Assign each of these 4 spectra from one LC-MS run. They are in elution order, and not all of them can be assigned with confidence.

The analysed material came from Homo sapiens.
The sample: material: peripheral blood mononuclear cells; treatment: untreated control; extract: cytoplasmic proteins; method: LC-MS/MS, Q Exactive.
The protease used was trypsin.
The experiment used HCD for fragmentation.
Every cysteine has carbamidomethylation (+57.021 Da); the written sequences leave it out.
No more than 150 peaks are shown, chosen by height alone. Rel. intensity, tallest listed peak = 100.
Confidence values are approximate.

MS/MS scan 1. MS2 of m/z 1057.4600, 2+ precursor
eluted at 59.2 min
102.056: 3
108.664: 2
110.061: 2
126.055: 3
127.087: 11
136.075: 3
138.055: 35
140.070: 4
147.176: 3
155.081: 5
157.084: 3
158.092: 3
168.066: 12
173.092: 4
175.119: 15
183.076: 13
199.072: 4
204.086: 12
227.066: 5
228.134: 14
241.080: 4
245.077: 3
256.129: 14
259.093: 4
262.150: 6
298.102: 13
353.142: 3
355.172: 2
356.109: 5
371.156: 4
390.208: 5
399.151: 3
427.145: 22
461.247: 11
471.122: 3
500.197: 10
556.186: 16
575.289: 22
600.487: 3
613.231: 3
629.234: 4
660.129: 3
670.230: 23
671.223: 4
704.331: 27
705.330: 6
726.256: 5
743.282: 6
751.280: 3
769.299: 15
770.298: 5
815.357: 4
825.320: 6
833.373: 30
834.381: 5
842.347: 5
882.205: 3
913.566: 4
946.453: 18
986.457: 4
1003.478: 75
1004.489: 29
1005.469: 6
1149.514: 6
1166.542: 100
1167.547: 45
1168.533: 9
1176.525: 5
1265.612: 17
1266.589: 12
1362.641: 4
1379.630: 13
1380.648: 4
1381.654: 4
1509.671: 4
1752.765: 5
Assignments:
  102.056 imm(E)
  136.075 imm(Y)
  155.081 internal-AT-H2O
  158.092 y1-NH3
  173.092 internal-AT
  175.119 y1
  227.066 internal-DE-H2O
  241.080 internal-EE-H2O
  245.077 internal-DE
  259.093 internal-EE
  262.150 y2
  390.208 y3
  461.247 y4
  575.289 y5
  704.331 y6
  705.330 y6 isotope
  815.357 y7-H2O
  833.373 y7
  834.381 y7 isotope
  946.453 y8
  986.457 y9-NH3
  1003.478 y9
  1004.489 y9 isotope
  1149.514 y10-NH3
  1166.542 y10
  1167.547 y10 isotope
  1265.612 y11
  1752.765 y15
Candidate peptides:
  (ac)-M(ox)ATDEENVYGLEENAQSR, 90%

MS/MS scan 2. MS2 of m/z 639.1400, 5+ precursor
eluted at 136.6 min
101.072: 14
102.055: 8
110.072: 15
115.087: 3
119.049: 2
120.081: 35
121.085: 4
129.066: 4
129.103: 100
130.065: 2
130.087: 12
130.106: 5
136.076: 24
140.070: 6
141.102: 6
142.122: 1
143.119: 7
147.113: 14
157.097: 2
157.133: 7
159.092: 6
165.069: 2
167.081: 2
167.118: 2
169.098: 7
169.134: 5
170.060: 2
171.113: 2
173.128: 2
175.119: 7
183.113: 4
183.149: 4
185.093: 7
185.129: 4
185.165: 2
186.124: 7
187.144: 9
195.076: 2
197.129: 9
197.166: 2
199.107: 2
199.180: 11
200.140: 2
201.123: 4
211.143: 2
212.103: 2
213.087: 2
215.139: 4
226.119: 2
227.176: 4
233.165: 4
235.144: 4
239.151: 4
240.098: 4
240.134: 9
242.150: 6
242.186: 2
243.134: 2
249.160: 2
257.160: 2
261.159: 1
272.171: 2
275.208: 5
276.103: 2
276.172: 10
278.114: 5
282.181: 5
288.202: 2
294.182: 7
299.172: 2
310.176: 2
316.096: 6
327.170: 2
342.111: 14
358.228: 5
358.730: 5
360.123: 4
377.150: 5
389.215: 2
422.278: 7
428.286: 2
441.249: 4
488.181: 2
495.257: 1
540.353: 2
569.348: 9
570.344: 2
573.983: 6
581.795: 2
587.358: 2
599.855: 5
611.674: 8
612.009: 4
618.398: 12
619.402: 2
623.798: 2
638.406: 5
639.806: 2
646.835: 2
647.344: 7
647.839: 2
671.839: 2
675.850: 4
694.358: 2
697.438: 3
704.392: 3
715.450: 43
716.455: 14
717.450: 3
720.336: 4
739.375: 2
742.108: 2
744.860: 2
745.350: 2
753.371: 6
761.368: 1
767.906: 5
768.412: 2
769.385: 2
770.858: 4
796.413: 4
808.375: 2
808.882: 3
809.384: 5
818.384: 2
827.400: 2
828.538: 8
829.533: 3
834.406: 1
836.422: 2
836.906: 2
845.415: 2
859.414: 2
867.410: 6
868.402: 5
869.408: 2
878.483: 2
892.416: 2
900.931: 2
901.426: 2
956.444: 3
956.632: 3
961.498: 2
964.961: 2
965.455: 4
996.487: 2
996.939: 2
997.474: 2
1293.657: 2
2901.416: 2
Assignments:
  101.072 a1
  102.055 imm(E)
  110.072 imm(H)
  120.081 imm(F)
  121.085 imm(F) isotope
  129.103 y1-H2O
  130.087 y1-NH3
  130.106 y1-H2O isotope
  147.113 y1
  212.103 b2-H2O
  213.087 b2-NH3
  239.151 y6^3
  275.208 y2
  294.182 internal-PPV
  358.228 y6^2
  422.278 y3
  441.249 internal-PPVF
  569.348 internal-PPVFK
  618.398 y5
  619.402 y5 isotope
  715.450 y6
  716.455 y6 isotope
  828.538 y7
  956.632 y8
Candidate peptides:
  QTMQ(deam)VDEHARPQTTLEQLQKLPPVFKK, 25%
  QTMQVDEHARPQTTLEQ(deam)LQKLPPVFKK, 20%
  QTMQVDEHARPQ(deam)TTLEQLQKLPPVFKK, 15%
  QTMQVDEHARPQTTLEQLQ(deam)KLPPVFKK, 15%
  anything else, 25%

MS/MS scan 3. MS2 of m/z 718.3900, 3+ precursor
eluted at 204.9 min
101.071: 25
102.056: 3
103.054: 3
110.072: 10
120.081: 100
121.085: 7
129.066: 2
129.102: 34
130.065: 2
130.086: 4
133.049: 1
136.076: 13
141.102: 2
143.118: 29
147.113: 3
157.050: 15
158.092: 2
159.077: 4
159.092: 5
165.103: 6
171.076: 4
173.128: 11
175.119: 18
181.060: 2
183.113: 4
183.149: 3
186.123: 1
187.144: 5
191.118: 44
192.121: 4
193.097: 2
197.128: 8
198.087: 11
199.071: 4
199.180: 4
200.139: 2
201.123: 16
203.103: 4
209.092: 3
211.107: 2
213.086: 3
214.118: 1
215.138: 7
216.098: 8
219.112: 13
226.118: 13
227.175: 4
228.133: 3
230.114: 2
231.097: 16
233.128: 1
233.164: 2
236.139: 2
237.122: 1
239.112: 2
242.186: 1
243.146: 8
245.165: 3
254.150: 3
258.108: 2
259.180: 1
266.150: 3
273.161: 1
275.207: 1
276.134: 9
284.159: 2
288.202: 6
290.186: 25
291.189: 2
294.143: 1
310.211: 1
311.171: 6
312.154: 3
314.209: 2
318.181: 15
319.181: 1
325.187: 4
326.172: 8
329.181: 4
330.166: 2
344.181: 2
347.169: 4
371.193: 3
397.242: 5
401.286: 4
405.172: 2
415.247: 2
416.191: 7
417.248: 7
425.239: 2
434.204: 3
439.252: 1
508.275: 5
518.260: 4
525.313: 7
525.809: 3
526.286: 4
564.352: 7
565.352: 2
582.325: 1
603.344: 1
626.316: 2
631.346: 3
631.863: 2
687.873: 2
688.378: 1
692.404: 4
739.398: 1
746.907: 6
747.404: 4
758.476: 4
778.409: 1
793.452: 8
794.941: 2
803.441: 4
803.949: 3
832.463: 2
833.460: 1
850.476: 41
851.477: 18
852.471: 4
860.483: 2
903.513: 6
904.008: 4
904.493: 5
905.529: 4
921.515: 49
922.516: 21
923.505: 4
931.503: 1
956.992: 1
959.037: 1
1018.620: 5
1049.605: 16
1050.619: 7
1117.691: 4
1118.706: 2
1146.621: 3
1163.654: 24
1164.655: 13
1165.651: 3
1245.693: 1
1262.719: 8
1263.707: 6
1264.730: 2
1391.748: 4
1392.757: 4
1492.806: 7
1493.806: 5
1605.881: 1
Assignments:
  101.071 imm(Q)
  102.056 imm(E)
  120.081 imm(F)
  121.085 imm(F) isotope
  129.066 internal-AG
  136.076 imm(Y)
  158.092 y1-NH3
  159.077 internal-GT
  173.128 internal-SL-CO
  175.119 y1
  183.113 internal-SL-H2O
  186.123 internal-VN-CO
  187.144 internal-LT-CO
  191.118 a2
  192.121 a2 isotope
  197.128 internal-LT-H2O
  198.087 internal-QS-H2O
  199.180 internal-LL-CO
  200.139 internal-KA
  201.123 internal-SL
  203.103 internal-TE-CO
  213.086 internal-TE-H2O
  214.118 internal-VN
  215.138 internal-LT
  216.098 internal-QS
  219.112 b2
  227.175 internal-LL
  230.114 internal-TQ
  231.097 internal-TE
  243.146 internal-NK
  276.134 internal-FQ
  288.202 y2
  311.171 internal-QSL-H2O
  312.154 internal-TEV-H2O
  314.209 internal-SLL
  326.172 internal-LTE-H2O
  329.181 internal-QSL
  330.166 internal-TEV
  344.181 internal-LTE
  347.169 b3
  401.286 y3
  416.191 b4-H2O
  434.204 b4
  525.313 y9^2
  564.352 y4
  565.352 y4 isotope
  582.325 y10^2
  631.863 y11^2
  687.873 y12-NH3^2
  688.378 y12-NH3^2 isotope
  692.404 y5
  746.907 y13^2
  747.404 y13^2 isotope
  793.452 y6
  794.941 y14-NH3^2
  803.441 y14^2
  803.949 y14^2 isotope
  832.463 y7-H2O
  833.460 y7-H2O isotope
  850.476 y7
  851.477 y7 isotope
  903.513 y16^2
  904.008 y16^2 isotope
  904.493 y8-NH3
  921.515 y8
  922.516 y8 isotope
  959.037 y17-NH3^2
  1049.605 y9
  1146.621 y10-NH3
  1163.654 y10
  1164.655 y10 isotope
  1165.651 y10 2nd isotope
  1245.693 y11-NH3
  1262.719 y11
  1391.748 y12
  1392.757 y12 isotope
  1492.806 y13
  1493.806 y13 isotope
  1605.881 y14
Candidate peptides:
  AFQSLLTEVNKAGTQYLLR at M+1, 90%

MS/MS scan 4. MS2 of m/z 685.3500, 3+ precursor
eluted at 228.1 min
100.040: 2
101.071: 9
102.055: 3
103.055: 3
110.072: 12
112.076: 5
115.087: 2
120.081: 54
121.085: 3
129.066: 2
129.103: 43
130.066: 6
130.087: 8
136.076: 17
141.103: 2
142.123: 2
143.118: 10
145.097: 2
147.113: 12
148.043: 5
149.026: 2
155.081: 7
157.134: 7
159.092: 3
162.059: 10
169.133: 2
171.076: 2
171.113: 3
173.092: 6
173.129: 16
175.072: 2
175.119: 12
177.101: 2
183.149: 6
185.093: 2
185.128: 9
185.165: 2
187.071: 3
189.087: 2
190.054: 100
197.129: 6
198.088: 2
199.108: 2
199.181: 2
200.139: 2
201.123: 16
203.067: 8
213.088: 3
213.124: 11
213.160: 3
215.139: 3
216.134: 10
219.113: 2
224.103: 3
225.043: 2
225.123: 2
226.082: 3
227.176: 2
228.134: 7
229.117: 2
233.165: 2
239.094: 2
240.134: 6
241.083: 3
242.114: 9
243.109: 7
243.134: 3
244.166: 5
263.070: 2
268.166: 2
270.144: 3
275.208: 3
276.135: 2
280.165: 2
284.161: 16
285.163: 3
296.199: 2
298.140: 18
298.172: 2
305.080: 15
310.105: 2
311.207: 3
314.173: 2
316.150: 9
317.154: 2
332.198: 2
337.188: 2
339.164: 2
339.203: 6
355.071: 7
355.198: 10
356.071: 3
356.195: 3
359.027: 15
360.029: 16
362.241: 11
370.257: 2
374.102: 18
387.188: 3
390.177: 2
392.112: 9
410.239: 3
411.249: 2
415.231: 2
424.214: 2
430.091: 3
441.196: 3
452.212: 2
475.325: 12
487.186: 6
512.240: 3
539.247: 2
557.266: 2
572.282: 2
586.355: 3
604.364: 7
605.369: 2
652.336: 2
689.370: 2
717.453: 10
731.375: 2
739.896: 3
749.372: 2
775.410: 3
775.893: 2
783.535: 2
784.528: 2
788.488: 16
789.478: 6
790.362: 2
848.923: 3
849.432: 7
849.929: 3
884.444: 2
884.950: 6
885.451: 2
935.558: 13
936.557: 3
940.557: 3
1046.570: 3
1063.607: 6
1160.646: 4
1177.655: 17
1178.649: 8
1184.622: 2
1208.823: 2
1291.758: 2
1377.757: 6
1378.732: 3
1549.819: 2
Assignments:
  101.071 imm(Q)
  102.055 imm(E)
  120.081 imm(F)
  121.085 imm(F) isotope
  129.103 y1-H2O
  130.087 y1-NH3
  145.097 internal-AT-CO
  147.113 y1
  155.081 internal-AT-H2O
  157.134 internal-LA-CO
  162.059 a1
  171.076 internal-TS-H2O
  173.092 internal-AT
  173.129 internal-SL-CO
  175.072 internal-DS-CO
  185.128 internal-LA
  189.087 internal-TS
  190.054 b1
  200.139 internal-IN-CO
  201.123 internal-SL
  203.067 internal-DS
  215.139 internal-LE-CO
  216.134 internal-SK
  219.113 internal-FA
  225.123 internal-LE-H2O
  228.134 internal-IN
  241.083 b2-CH4SO
  243.109 internal-NQ
  243.134 internal-LE
  275.208 y2
  276.135 internal-QF
  298.140 internal-DSL-H2O
  305.080 b2
  314.173 internal-ALE
  316.150 internal-DSL
  317.154 internal-DSL isotope
  332.198 internal-FAL
  356.195 internal-INQ
  362.241 y3
  374.102 b3-H2O
  387.188 internal-DSLA
  390.177 internal-NQF
  392.112 b3
  441.196 b4-CH4SO
  475.325 y4
  487.186 b4-H2O
  586.355 y5-H2O
  604.364 y5
  605.369 y5 isotope
  717.453 y6
  788.488 y7
  935.558 y8
  936.557 y8 isotope
  1063.607 y9
  1160.646 y10-NH3
  1177.655 y10
  1178.649 y10 isotope
  1377.757 y12
Candidate peptides:
  (ac)-M(ox)DSLATSINQFALELSKK, 90%